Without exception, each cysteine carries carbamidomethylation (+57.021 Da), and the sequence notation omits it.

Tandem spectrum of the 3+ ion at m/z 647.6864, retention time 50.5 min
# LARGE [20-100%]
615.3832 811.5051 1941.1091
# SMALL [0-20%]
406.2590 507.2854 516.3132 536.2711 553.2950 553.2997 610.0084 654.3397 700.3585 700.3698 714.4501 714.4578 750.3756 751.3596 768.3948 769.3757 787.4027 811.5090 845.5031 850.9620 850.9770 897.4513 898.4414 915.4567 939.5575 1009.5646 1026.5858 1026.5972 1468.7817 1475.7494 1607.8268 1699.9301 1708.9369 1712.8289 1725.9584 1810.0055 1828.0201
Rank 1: NTPIVENFSQPVVVRLE 99%
Formula: C87H141N23O27
Precursor neutral mass: 1940.037 Da
Residues the ladder does not order: N1-T2, P3-E6, V14-E17
Fragment annotation:
406.2590  y7++
507.2854  b5-H2O+
516.3132  y4+
553.2997  int PIVEN
615.3832  y5+
654.3397  b6+
700.3698  y12-NH3++
714.4501  y6+
750.3756  b7-H2O+
751.3596  b7-NH3+
768.3948  b7+
811.5051  y7+
897.4513  b8-H2O+
898.4414  b8-NH3+
915.4567  b8+
939.5575  y8+
1009.5646  y9-NH3+
1026.5972  y9+
1708.9369  y15-NH3+
1725.9584  y15+

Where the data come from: Biological source: Chryseobacterium nematophagum. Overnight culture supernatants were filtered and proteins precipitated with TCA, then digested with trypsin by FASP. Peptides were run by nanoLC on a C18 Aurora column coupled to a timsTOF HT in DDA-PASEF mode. Recorded for this sample: material: culture supernatant (secreted proteins); time: overnight culture; extract: TCA precipitation. Enzymatic digestion was performed using trypsin. Instrument: timsTOF HT.